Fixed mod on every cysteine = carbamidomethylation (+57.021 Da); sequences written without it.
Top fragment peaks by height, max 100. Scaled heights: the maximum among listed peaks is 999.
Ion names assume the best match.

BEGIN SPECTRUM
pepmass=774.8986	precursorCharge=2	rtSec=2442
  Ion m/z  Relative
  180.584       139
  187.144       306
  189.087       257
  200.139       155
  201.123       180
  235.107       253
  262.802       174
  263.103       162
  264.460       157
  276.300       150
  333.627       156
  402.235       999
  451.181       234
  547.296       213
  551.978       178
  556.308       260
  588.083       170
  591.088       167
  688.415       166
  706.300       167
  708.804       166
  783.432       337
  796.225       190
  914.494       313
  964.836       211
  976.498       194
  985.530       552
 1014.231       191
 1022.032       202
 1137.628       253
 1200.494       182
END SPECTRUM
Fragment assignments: [(402.235, "y(4)"), (914.494, "y(9)"), (985.530, "y(10)"), (189.087, "b(2)"), (451.181, "b(4)"), (200.139, "y(2)-H2O"), (201.123, "y(2)-NH3")]
Top hit: STFDIAGNELVPSAK 90%
Modifications: none; Calculated mass: 1547.7831 Da; Precursor mass error: -0.3 ppm; Bond coverage: 5 of 14; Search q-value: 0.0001; Protein: 1-phosphatidylinositol-4-phosphate 5-kinase (CTHT_0016710, G0S2C1); Location: 372-386; Order not shown by the fragments: S1-T2, F3-D4, G7-V11, P12-K15

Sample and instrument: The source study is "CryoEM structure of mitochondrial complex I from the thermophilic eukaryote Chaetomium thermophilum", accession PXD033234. The sample was taken from Thermochaetoides thermophila. Recorded for this sample: material: purified mitochondrial complex I. Digested with trypsin. Data were collected with HCD fragmentation on Orbitrap Fusion Lumos.